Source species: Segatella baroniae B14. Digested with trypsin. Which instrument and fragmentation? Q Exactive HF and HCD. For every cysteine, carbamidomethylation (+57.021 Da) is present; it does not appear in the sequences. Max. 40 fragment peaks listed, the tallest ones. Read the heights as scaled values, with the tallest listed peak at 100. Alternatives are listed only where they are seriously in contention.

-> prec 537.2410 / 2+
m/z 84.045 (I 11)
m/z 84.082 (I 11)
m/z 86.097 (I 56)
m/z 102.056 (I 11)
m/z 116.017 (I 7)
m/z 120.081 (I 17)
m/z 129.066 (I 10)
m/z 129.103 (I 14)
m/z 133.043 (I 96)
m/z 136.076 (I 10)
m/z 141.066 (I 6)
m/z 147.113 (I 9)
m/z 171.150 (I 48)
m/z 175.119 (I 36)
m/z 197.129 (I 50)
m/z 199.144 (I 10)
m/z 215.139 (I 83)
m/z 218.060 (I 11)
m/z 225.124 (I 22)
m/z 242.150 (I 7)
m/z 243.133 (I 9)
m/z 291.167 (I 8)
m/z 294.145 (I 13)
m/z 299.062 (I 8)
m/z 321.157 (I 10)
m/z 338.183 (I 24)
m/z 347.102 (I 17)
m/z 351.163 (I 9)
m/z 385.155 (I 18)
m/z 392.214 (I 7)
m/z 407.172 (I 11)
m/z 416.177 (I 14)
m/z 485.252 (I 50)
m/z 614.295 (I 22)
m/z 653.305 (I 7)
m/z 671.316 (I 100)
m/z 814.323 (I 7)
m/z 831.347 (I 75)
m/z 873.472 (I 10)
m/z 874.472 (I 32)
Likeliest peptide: ELCGEFYR [very strong, 99%]
PTMs: only the fixed ones | Chemical formula: C47H68N12O15S | Monoisotopic mass: 1072.4648 Da | Explained intensity: 73% | Backbone bonds with an ion: 6 of 7 | From protein: RagB/SusD domain protein (PBR_0731, D8DT52) | Residues: 547-554 | Precursor neutral mass: 1072.467 Da
Fragment matches: y5+ at 671.316; immonium C(cam) at 133.043; a2+ at 215.139; y6+ at 831.347; immonium L/I at 86.097; y3+ at 485.252; y1+ at 175.119; y2+ at 338.183; b2-H2O+ at 225.124; y4+ at 614.295; b3-H2O+ at 385.155; immonium F at 120.081; int. CGE at 347.102; y6++ at 416.177; immonium E-H2O at 84.045; int. CG at 218.060; a1+ at 102.056; y6-H2O++ at 407.172; immonium Y at 136.076; y2-NH3+ at 321.157; b2+ at 243.133; y6-NH3+ at 814.323; y5-H2O+ at 653.305